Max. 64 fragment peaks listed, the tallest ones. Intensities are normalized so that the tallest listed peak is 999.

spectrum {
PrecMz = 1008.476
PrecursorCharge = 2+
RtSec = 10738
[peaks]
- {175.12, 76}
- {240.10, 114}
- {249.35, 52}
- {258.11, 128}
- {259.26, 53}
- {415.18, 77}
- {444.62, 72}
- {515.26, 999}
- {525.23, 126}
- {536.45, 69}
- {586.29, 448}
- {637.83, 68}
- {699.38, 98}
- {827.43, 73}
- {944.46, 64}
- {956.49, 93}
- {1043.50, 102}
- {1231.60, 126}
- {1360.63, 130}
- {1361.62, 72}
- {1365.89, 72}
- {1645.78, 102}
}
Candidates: {"EQIDGLESTSEQLAPQDR": 0.99}
Modified residues: none | Molecular formula: C82H134N24O35 | Theoretical neutral mass: 2014.9443 Da | Bonds covered: 11 of 17 | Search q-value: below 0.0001 | Source protein: Spectrin beta chain (TRIADDRAFT_32414, B3SAT8) | Location: 779-796 | Measured neutral mass: 2014.937 Da
Labelled peaks:
- 175.12: y1
- 515.26: y4
- 586.29: y5
- 699.38: y6
- 827.43: y7
- 956.49: y8
- 1043.50: y9
- 1231.60: y11
- 1360.63: y12
- 1645.78: y15
- 258.11: b2
- 240.10: b2-H2O
- 525.23: b5-H2O
- 415.18: DGLE internal

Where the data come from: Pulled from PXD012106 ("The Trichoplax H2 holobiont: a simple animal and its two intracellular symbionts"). Sample from Trichoplax sp. H2. Sample details: material: whole animals. Digestion protease: trypsin. Fragment spectra were generated by HCD and measured on Q Exactive.